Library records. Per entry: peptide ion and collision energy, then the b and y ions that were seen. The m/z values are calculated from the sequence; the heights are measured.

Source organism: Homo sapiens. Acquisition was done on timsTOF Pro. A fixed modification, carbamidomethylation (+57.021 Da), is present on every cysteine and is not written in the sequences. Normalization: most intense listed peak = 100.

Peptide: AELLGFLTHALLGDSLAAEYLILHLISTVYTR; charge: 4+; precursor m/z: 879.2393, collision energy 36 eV
```
314.1711 , 54 b3
896.5038 , 65 y15^2
897.4935 , 100 b18^2
952.5462 , 45 y8
988.5644 , 30 y17^2
```

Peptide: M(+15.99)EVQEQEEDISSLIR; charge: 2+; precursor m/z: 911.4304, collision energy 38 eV
```
277.0853 , 66 b2
288.2030 , 48 y2
376.1537 , 100 b3
401.2871 , 54 y3
488.3191 , 56 y4
504.2122 , 81 b4
575.3511 , 90 y5
633.2549 , 40 b5
688.4352 , 74 y6
803.4622 , 71 y7
890.3560 , 42 b7
932.5048 , 45 y8
1019.3986 , 44 b8
1061.5474 , 74 y9
1134.4255 , 63 b9
1189.6060 , 89 y10
1318.6486 , 31 y11
1545.7755 , 58 y13
```

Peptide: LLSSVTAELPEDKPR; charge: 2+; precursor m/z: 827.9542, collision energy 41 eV
```
400.2667 , 93 y3
500.3079 , 54 b5
601.3555 , 16 b6
741.3890 , 100 y6
914.5193 , 39 b9
1054.5527 , 43 y9
1155.6005 , 74 y10
```

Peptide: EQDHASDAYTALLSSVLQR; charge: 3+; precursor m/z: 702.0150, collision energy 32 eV
```
291.1194 , 91 b5^2
303.1775 , 26 y2
401.7427 , 84 y7^2
416.2616 , 46 y3
427.6674 , 33 b8^2
493.8033 , 24 y9^2
510.1943 , 32 b4
515.3300 , 60 y4
544.3271 , 39 y10^2
559.7229 , 100 b10^2
581.2314 , 45 b5
595.2415 , 50 b11^2
602.3621 , 49 y5
651.7835 , 57 b12^2
661.3774 , 33 y12^2
689.3940 , 81 y6
708.3255 , 59 b13^2
751.8416 , 24 b14^2
783.2904 , 21 b7
802.4781 , 43 y7
854.3275 , 65 b8
915.5622 , 32 y8
986.5993 , 42 y9
1017.3908 , 30 b9
1087.6470 , 18 y10
1118.4385 , 13 b10
1189.4756 , 19 b11
1250.7103 , 15 y11
1302.5597 , 16 b12
```

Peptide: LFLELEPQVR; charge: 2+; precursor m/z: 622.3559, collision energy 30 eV
```
261.1598 , 73 b2
274.1874 , 31 y2
374.2438 , 25 b3
499.2987 , 100 y4
503.2864 , 46 b4
616.3705 , 17 b5
628.3413 , 26 y5
741.4254 , 18 y6
745.4131 , 14 b6
870.4680 , 60 y7
983.5520 , 68 y8
1130.6205 , 12 y9
```

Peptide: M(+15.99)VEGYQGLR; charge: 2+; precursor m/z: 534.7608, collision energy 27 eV
```
247.1111 , 17 b2
345.2245 , 10 y3
376.1537 , 12 b3
433.1751 , 28 b4
473.2831 , 14 y4
596.2385 , 2 b5
636.3464 , 32 y5
693.3679 , 42 y6
724.2971 , 8 b6
822.4105 , 100 y7
894.4026 , 11 b8
921.4789 , 12 y8
```

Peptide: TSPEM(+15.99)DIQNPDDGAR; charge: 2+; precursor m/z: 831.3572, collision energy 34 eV
```
303.1775 , 46 y3
415.1823 , 49 b4
418.2045 , 42 y4
630.2842 , 100 y6
677.2447 , 40 b6
744.3271 , 86 y7
790.3287 , 51 b7
872.3857 , 57 y8
918.3873 , 29 b8
1032.4303 , 39 b9
1100.4967 , 13 y10
1473.6274 , 33 y13
```

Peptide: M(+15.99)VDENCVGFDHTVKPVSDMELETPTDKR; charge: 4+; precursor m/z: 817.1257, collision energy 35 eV
```
303.2139 , 63 y2
359.1981 , 71 y6^2
362.1380 , 47 b3
519.2885 , 43 y4
605.2236 , 100 b5
616.3413 , 39 y5
660.7528 , 97 b11^2
717.3890 , 15 y6
809.3931 , 31 y14^2
846.4316 , 44 y7
873.4406 , 35 y15^2
959.5156 , 40 y8
1088.5582 , 12 y9
1153.9900 , 62 b20^2
```

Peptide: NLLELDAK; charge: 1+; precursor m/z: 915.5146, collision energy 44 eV
```
228.1343 , 60 b2
341.2183 , 24 b3
470.2609 , 93 b4
575.3035 , 81 y5
583.3450 , 53 b5
688.3876 , 79 y6
698.3719 , 45 b6
769.4091 , 100 b7
801.4716 , 74 y7
```

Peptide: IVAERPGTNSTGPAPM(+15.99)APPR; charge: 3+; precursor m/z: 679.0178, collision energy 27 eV
```
369.2245 , 34 y3
426.7234 , 32 y8^2
455.2342 , 56 y9^2
513.2723 , 47 b10^2
549.2740 , 46 y11^2
569.3406 , 36 b5
592.3069 , 100 b12^2
676.3519 , 54 b14^2
684.3497 , 14 y6
685.3301 , 34 y14^2
733.8564 , 36 y15^2
824.4625 , 39 b8
833.9145 , 55 b17^2
852.4396 , 42 y8
909.4611 , 68 y9
911.9468 , 19 y18^2
938.5054 , 18 b9
961.4811 , 55 y19^2
1025.5375 , 34 b10
1126.5851 , 29 b11
1183.6066 , 16 b12
```

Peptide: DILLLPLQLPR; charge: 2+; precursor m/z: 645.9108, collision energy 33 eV
```
342.2024 , 47 b3
455.2864 , 38 b4
568.3705 , 39 b5
626.3984 , 26 y5
723.4512 , 44 y6
836.5353 , 100 y7
949.6193 , 15 y8
```

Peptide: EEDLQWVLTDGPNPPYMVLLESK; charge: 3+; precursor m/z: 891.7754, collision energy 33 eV
```
363.1874 , 100 y3
374.1194 , 47 b3
487.2035 , 43 b4
588.8203 , 69 y10^2
589.3555 , 13 y5
615.2620 , 65 b5
688.4240 , 35 y6
722.8788 , 81 y13^2
801.3414 , 44 b6
819.4645 , 49 y7
830.9162 , 37 y15^2
887.4582 , 69 y16^2
900.4098 , 49 b7
936.9924 , 50 y17^2
982.5278 , 28 y8
1013.4938 , 28 b8
1030.0321 , 50 y18^2
1176.6333 , 31 y10
1497.6857 , 60 b13
```

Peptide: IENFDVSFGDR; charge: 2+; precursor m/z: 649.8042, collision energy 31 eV
```
243.1339 , 56 b2
347.1674 , 82 y3
357.1768 , 53 b3
494.2358 , 100 y4
504.2453 , 42 b4
581.2678 , 55 y5
619.2722 , 84 b5
680.3362 , 55 y6
795.3632 , 97 y7
805.3727 , 62 b7
942.4316 , 61 y8
952.4411 , 8 b8
1056.4745 , 71 y9
1185.5171 , 42 y10
```

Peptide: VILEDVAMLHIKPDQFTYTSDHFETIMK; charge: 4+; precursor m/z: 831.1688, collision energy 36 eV
```
213.1598 , 85 b2
278.1533 , 60 y2
326.2438 , 100 b3
391.2374 , 39 y3
453.2311 , 51 y7^2
455.2864 , 44 b4
492.2850 , 36 y4
510.7446 , 10 y8^2
554.2606 , 34 y9^2
561.3048 , 25 b10^2
570.3134 , 20 b5
604.7844 , 22 y10^2
621.3276 , 61 y5
669.3818 , 22 b6
686.3161 , 26 y11^2
736.8400 , 29 y12^2
740.4189 , 16 b7
768.3961 , 54 y6
810.3741 , 24 y13^2
871.4594 , 17 b8
874.4034 , 32 y14^2
905.4550 , 20 y7
931.9169 , 7 y15^2
980.4433 , 91 y16^2
984.5435 , 13 b9
1020.4819 , 9 y8
1044.4907 , 41 y17^2
1101.0328 , 42 y18^2
1107.5139 , 24 y9
1151.5930 , 18 b20^2
1169.5623 , 34 y19^2
1208.5616 , 21 y10
1226.1042 , 24 y20^2
1291.6245 , 29 y21^2
1327.1431 , 28 y22^2
1371.6249 , 35 y11
1434.1908 , 32 y24^2
1472.6726 , 11 y12
```